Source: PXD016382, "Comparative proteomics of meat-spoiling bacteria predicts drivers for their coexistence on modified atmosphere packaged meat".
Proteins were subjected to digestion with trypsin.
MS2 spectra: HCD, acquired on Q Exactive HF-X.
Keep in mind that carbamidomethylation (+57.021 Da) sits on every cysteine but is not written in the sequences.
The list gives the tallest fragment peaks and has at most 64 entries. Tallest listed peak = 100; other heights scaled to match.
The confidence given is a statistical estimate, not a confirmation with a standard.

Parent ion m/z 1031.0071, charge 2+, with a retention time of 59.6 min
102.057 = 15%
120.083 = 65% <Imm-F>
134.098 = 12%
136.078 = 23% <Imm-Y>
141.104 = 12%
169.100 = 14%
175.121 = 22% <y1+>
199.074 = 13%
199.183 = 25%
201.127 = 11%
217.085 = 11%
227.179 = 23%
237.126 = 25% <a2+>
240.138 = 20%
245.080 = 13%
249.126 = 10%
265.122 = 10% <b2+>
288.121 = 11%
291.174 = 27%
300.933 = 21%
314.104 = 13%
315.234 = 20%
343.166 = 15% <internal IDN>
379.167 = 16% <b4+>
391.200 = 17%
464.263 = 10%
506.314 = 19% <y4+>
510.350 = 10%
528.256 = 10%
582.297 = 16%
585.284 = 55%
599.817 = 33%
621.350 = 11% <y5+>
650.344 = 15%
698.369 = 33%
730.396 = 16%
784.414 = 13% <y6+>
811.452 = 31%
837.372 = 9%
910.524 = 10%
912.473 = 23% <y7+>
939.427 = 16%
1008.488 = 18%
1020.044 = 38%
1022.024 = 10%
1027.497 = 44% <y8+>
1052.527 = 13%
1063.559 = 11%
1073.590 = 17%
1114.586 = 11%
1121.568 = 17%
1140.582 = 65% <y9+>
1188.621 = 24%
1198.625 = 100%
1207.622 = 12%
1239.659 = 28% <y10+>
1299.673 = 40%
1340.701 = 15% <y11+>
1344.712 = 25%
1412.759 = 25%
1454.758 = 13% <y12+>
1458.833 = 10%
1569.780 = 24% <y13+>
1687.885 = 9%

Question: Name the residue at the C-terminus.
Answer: Arginine (R).

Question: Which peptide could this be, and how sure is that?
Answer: TYGGIDNTVIDQYDAFLR (fairly high)

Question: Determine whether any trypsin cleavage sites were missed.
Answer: It has none.

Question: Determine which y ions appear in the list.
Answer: y1, y4, y5, y6, y7, y8, y9, y10, y11, y12 and y13.